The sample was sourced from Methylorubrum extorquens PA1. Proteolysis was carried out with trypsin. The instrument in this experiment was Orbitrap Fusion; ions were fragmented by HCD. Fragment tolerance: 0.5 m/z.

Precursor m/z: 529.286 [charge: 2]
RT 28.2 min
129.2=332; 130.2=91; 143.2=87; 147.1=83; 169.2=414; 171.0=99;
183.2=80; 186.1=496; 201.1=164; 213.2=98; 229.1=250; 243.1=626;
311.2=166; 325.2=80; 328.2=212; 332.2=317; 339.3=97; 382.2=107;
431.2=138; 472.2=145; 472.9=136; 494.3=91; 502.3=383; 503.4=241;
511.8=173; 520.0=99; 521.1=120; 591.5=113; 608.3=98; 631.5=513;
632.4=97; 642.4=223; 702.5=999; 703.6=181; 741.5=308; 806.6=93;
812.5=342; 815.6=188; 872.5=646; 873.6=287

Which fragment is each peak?
y1 at 147.1 | y4 at 332.2 | y5 at 431.2 | y6 at 502.3 | y7 at 631.5 | y8 at 702.5 | y10 at 872.5 | b2 at 186.1 | b3 at 243.1 | y1-H2O at 129.2 | y2-NH3 at 201.1 | b4-NH3 at 339.3 | a4 at 328.2 | y7 M+1 at 632.4 | y8 M+1 at 703.6 | y10 M+1 at 873.6

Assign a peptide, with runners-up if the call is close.
* GQGLAEAVGGAK - 0.99

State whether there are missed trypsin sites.
Missed cleavages: none.